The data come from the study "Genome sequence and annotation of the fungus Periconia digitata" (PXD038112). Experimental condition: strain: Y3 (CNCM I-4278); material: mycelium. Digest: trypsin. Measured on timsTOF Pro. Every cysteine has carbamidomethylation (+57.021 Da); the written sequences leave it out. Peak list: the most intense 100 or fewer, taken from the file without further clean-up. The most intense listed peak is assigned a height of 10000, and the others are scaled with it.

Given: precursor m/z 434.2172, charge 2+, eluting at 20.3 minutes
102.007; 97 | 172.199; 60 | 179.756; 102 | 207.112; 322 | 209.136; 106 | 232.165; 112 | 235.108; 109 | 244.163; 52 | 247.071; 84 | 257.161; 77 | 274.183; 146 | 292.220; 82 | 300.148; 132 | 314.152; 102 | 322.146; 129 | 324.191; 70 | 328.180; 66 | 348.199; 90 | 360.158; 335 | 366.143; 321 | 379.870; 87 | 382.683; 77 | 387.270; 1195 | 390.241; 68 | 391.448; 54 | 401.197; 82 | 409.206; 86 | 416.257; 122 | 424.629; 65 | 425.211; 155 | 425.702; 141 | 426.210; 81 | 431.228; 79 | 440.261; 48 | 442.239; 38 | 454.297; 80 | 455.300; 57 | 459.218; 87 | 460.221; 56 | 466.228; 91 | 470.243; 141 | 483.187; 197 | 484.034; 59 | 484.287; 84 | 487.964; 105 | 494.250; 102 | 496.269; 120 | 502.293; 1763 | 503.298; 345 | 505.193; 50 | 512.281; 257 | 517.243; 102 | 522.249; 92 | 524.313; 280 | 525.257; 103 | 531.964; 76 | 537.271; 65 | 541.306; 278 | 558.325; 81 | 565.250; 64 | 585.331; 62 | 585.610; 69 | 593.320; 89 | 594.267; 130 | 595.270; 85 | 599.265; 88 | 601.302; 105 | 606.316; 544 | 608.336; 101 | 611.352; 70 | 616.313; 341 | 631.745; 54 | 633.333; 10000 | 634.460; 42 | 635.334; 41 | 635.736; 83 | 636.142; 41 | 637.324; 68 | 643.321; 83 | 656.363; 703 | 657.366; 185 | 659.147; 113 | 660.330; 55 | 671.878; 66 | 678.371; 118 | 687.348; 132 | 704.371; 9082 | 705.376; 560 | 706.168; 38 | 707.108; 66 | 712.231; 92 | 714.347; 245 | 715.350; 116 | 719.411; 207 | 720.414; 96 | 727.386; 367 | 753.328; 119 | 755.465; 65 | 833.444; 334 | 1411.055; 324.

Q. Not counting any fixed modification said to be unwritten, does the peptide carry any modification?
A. No, there is none to report.

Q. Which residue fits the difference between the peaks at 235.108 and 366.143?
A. Gap 131.035: methionine (M), residue mass 131.040.

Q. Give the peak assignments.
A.
m/z 274.18: y2 +VR
m/z 387.27: y3 +I
m/z 502.29: y4 +D
m/z 633.33: y5 +M
m/z 704.37: y6 +A
m/z 235.11: b2 +YA
m/z 366.14: b3 +M
m/z 594.27: b5 +DI
m/z 257.16: y2-NH3
m/z 484.29: y4-H2O
m/z 616.31: y5-NH3
m/z 687.35: y6-NH3
m/z 207.11: a2
m/z 425.21: p-H2O++
m/z 425.70: p-NH3++
m/z 247.07: int MD
m/z 360.16: int MDI
m/z 503.30: y4 13C
m/z 595.27: b5 13C
m/z 705.38: y6 13C

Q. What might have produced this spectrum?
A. {"YAMDIVR": 0.99}

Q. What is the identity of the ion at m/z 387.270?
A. The ion y3 gives the peak at m/z 387.270; it corresponds to the last 3 residues (IVR), charge 1+.

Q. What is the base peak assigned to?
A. m/z: 633.333 | Ion: y5 | Description: the last 5 residues (MDIVR), charge 1+

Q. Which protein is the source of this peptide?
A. Inorganic pyrophosphatase (PDIGIT_LOCUS2079, A0A9W4U635), residues 305 to 311.